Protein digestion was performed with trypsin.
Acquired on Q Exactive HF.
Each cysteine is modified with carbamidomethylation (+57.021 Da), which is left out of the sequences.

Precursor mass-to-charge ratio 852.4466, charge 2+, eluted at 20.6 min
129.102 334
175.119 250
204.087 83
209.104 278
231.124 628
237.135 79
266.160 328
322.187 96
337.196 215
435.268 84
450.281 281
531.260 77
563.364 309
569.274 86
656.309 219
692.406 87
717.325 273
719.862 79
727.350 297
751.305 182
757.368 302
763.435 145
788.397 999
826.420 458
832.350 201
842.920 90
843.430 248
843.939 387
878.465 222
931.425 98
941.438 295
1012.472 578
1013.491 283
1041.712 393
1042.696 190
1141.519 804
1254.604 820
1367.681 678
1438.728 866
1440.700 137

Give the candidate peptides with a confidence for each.
KHALLEADVASHQER
Assignment confidence: confident, 99%
Next best: none

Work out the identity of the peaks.
175.12 y1
209.10 internal-HA
266.16 b2
322.19 internal-HAL
337.20 b3
435.27 internal-HALL
450.28 b4
563.36 b5
569.27 y4
656.31 y5
692.41 b6
719.86 y13²⁺
727.35 y6
763.44 b7
788.40 y14²⁺
826.42 y7
843.43 precursor-H2O²⁺
843.94 precursor-NH3²⁺
878.47 b8
941.44 y8
1012.47 y9
1141.52 y10
1254.60 y11
1367.68 y12
1438.73 y13

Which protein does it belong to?
Spectrin alpha chain (A0A7M7IPM5), residues 724 to 738; the same sequence is also encoded elsewhere (other genes: 1).